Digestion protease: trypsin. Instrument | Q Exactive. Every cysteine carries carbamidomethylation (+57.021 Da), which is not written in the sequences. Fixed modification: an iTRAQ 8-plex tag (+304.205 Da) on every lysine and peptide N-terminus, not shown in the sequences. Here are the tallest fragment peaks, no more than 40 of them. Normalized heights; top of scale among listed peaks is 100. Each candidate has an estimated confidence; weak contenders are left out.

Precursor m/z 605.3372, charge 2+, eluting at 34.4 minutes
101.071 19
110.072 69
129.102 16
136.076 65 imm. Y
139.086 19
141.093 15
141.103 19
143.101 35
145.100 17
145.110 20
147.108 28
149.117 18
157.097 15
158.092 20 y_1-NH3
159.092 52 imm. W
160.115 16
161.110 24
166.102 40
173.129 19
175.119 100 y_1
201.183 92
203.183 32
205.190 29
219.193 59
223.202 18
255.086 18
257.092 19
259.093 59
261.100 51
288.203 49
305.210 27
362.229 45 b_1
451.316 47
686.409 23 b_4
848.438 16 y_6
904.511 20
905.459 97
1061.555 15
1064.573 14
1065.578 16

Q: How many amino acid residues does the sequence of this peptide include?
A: 7 residues in total.

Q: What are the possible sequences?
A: GPLNWYR (confidence 0.90)